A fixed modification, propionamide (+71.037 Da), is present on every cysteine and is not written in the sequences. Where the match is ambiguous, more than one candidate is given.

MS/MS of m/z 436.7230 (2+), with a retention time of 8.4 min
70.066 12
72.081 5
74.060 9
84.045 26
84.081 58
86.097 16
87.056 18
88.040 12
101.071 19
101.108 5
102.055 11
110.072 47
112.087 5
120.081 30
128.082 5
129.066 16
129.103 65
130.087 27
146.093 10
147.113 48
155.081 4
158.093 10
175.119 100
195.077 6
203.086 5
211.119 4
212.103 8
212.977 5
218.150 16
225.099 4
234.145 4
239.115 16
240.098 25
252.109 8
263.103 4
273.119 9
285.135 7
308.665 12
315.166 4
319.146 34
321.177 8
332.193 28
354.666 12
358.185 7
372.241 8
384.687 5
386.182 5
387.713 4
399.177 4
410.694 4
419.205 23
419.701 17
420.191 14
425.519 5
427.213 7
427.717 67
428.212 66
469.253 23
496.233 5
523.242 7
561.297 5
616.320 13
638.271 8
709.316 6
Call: QQFHNAK, high, 99%
PTMs: none
Formula: C38H57N13O11
Monoisotopic mass: 871.4300 Da
Matched intensity: 65%
Backbone bonds with an ion: 5 of 6
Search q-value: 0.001
Residues the ladder does not order: none
Assignments:
- 84.05: imm Q-NH3
- 84.08: imm K-NH3
- 87.06: imm N
- 101.07: a1
- 101.11: imm K
- 110.07: imm H
- 120.08: imm F
- 129.10: y1-H2O
- 130.09: y1-NH3
- 147.11: y1
- 218.15: y2
- 239.12: b2-H2O
- 240.10: b2-NH3
- 252.11: int HN
- 285.14: int FH
- 308.67: y5(2+)
- 315.17: y3-NH3
- 319.15: b5-H2O(2+)
- 332.19: y3
- 354.67: b6-H2O(2+)
- 386.18: b3-H2O
- 399.18: int FHN
- 427.72: parent-H2O(2+)
- 428.21: parent-NH3(2+)
- 469.25: y4
- 523.24: b4-H2O
- 616.32: y5
- 638.27: b5-NH3

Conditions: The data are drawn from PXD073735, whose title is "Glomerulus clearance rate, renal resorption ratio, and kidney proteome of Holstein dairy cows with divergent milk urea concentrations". The sample analysed here came from Bos taurus. Sample details: strain: German Holstein; material: kidney cortex and medulla; medium: total mixed ration, 15% crude protein. The digestion used trypsin. Data were collected on Q Exactive HF.